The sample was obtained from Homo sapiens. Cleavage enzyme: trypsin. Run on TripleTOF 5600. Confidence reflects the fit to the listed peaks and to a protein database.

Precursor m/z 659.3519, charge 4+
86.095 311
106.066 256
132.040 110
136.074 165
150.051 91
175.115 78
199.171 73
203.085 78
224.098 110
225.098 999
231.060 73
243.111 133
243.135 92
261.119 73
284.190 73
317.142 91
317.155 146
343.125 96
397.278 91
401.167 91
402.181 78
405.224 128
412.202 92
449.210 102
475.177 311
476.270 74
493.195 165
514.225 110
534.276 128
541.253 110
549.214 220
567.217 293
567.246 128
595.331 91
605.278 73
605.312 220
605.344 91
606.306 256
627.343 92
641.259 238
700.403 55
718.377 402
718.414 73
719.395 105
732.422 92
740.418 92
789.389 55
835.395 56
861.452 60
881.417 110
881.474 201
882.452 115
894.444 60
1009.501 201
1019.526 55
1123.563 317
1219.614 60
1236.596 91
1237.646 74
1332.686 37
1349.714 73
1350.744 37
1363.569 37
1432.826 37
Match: QFLNRDDIGIILINQYIAEMVR [90%]
Formula: C118H192N32O34S; Monoisotopic mass: 2633.3999 Da; Error: -8.1 ppm; Explained intensity: 25%; Backbone bonds with an ion: 8 of 21; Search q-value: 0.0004; Organism: Homo sapiens
Annotated peaks:
86.095	imm L/I
136.074	imm Y
175.115	y1
397.278	int(IGII)
405.224	y3
534.276	y4
605.312	y5
718.377	y6
1009.501	y8
1123.563	y9
1219.614	y10-17
1332.686	y11-17
1349.714	y11